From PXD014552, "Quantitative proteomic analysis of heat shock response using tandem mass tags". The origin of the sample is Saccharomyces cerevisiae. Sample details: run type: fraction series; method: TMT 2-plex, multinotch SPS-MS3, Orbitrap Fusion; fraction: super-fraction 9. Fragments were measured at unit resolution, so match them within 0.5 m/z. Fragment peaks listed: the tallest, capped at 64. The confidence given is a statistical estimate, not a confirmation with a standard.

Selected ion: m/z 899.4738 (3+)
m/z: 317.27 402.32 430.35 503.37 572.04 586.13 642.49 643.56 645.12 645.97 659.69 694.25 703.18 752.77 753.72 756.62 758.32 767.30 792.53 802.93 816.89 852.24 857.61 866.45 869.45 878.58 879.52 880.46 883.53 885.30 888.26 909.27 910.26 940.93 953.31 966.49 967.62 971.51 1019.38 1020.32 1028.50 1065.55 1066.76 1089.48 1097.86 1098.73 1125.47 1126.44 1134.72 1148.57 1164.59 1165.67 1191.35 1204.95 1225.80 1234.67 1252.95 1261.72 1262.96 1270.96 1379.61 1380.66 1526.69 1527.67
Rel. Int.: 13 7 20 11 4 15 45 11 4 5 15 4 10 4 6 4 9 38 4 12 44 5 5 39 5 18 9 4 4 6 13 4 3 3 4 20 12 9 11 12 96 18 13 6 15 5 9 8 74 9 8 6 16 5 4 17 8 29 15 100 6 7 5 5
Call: [TMT6plex]-SLPDNGK[TMT6plex]FSQVVSSC[Carbamidomethyl]ETLNR
Match probability: 0.99
Mods: a TMT 6/10/11-plex tag on the N-terminus, a TMT 6/10/11-plex tag on K7 and carbamidomethylation on C15; Molecular formula: C109[13C]8H192N30[15N]2O38S; Calculated monoisotopic mass: 2695.4005 Da; Matched intensity: 54%; Bond coverage: 14 of 19; Organism: Saccharomyces cerevisiae; Stretches of unproven order: P3-D4, N5-K7, C15-E16
Annotation: 1028.50 = y16++; 642.49 = b4+; 816.89 = b11++; 866.45 = b12++; 767.30 = b10++; 1261.72 = b19++; 430.35 = b2+; 966.49 = y8+; 1065.55 = y9+; 1097.86 = b16++; 586.13 = b7++; 659.69 = b8++; 317.27 = b1+; 967.62 = y8+ isotope; 643.56 = b4+ isotope; 503.37 = y4+; 703.18 = b9++; 1148.57 = b17++; 1164.59 = y10+; 1252.95 = b19-H2O++; 1380.66 = y12+ isotope; 1379.61 = y12+; 1165.67 = y10+ isotope; 1204.95 = b18++; 1527.67 = y13+ isotope; 1526.69 = y13+; 792.53 = y6+; 953.31 = b14++